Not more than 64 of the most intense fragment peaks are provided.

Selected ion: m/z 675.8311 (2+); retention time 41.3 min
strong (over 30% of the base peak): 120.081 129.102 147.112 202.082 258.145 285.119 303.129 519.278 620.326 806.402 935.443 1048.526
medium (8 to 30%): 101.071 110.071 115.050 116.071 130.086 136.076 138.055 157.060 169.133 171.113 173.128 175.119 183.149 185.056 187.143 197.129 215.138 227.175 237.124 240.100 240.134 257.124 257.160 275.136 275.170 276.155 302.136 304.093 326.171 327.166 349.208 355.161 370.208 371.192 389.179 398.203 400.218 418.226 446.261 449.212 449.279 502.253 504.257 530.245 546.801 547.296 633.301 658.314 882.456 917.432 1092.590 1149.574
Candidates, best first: {"SNTLEWTTE(me)QK": 0.90}
Modified residues: methylation on E9 | Calculated monoisotopic mass: 1349.6463 Da | Mass error: +1.0 ppm | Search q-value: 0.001 | Order not fixed by the main ion series: S1-N2
Peak annotations: 147.112: y1+, 275.170: y2+, 418.226: y3+, 519.278: y4+, 620.326: y5+, 806.402: y6+, 935.443: y7+, 1048.526: y8+, 1149.574: y9+, 202.082: b2+, 303.129: b3+, 129.102: y1-H2O+, 130.086: y1-NH3+, 257.160: y2-H2O+, 258.145: y2-NH3+, 400.218: y3-H2O+, 502.253: y4-NH3+, 917.432: y7-H2O+, 185.056: b2-NH3+, 285.119: b3-H2O+, 398.203: b4-H2O+, 275.136: a3+, 187.143: int(TL-CO), 197.129: int(TL-H2O), 215.138: int(TL), 389.179: int(WTT), 101.071: Q immonium

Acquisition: The sample originates from Maribacter sp. MAR_2009_72. Sample details: strain: MAR_2009_72 (DSM 29384); material: cells; medium: HaHa_100V with 0.3 g/L casamino acids; treatment: galactose; dose: 2 g/L; time: harvest at OD600 0.25. The proteins had been digested by trypsin. The instrument in this experiment was Q Exactive HF; ions were fragmented by HCD.